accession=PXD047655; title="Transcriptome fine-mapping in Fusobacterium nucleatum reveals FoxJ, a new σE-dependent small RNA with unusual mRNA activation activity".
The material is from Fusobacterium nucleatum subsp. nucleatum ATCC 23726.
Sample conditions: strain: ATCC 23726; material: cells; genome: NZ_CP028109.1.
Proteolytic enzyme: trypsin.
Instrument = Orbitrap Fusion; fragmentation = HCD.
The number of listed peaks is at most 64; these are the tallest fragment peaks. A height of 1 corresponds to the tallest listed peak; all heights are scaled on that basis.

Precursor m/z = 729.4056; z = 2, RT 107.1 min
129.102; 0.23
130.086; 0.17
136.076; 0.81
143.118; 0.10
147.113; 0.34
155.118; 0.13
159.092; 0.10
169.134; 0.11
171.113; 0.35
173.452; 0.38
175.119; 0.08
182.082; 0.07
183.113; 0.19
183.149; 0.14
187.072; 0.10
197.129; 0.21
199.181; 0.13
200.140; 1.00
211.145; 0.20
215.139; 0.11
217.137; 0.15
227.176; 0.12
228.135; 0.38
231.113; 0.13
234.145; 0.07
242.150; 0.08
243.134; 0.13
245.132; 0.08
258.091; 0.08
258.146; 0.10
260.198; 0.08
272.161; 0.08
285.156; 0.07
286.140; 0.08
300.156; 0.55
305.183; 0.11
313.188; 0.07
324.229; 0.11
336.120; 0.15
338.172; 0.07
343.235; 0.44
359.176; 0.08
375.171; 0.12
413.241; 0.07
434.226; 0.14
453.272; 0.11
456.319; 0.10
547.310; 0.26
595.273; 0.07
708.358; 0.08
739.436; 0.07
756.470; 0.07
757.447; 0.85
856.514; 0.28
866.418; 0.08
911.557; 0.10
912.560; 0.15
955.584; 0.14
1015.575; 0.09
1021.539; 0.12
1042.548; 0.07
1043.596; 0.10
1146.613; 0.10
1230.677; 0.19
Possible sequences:
1) NIGSMVVPILEGTK | 99%
PTMs: none | Calculated monoisotopic mass: 1456.7960 Da | Cleavages seen: 9 of 13 | From protein: DNA repair protein RadA (radA, D5RC68) | Location: 284-297 | Taxon: Fusobacterium nucleatum
Fragment ions:
147.113 → y1
305.183 → y3
434.226 → y4
547.310 → y5
757.447 → y7
856.514 → y8
955.584 → y9
1230.677 → y12
228.135 → b2
285.156 → b3
129.102 → y1-H2O
130.086 → y1-NH3
739.436 → y7-H2O
200.140 → a2
258.146 → internal IGS
324.229 → internal PIL
375.171 → internal GSMV
453.272 → internal PILE
Likely co-fragmented peptide: IGEIMGVAVEIPVK, 2+, precursor 727.92. Ions: b2 171.113, b3 300.156, y3 343.235, b4 413.241, y4 456.319, y9 911.557